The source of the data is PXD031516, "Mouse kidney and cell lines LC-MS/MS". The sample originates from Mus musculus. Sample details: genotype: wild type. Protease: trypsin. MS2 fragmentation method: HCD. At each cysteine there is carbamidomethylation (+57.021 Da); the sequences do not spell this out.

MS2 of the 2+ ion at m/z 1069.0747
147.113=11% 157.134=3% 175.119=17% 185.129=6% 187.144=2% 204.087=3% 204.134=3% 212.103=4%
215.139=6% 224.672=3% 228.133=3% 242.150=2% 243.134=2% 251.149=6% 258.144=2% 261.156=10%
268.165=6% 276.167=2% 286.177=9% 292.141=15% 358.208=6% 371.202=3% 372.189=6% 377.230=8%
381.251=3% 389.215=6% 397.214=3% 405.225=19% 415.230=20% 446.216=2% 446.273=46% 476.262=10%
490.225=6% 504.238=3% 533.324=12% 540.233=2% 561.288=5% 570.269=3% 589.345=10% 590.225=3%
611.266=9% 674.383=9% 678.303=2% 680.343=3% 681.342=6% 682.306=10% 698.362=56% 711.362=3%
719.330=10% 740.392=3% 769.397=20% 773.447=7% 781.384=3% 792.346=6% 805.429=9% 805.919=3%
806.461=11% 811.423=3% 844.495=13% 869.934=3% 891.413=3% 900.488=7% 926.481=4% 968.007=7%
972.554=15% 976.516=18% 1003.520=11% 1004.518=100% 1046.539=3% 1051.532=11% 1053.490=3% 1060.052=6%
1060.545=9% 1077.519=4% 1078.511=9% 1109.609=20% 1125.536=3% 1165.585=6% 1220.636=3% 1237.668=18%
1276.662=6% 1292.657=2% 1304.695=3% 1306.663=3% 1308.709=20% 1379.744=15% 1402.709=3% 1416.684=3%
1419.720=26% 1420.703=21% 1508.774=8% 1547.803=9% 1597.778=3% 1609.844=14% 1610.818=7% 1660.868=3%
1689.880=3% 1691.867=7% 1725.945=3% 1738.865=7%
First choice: LATLETEAAQHQAVIDGLTR - 0.90
Mods: none | Elemental formula: C91H153N27O32 | Monoisotopic mass: 2136.1175 Da | Precursor error: +8.1 ppm | Matched intensity: 34% | Backbone bonds with an ion: 16 of 19 | Protein: Protein phosphatase 1 regulatory subunit 21 (Ppp1r21, Q3TDD9) | Residues: 144-163 | Taxon: Mus musculus | Residues the ladder does not order: L1-A2, I15-D16, G17-L18
Matched peaks:
446.27,y4
1109.61,y10
1308.71,y12
1237.67,y11
175.12,y1
1379.74,y13
972.55,y9
1609.84,y15
844.50,y8
1003.52,y19-H2O^2
1060.55,p-NH3^2
286.18,b3
674.38,y6
805.43,y15^2
1508.77,y14
968.01,y18-H2O^2
1691.87,b16
773.45,y7
1738.87,y16
185.13,b2
1165.59,b11
268.17,b3-H2O
1060.05,p-H2O^2
926.48,y17^2
157.13,a2
869.93,y16^2
381.25,b4-H2O
1220.64,y11-NH3
740.39,b7-H2O
811.42,b8-H2O
276.17,y2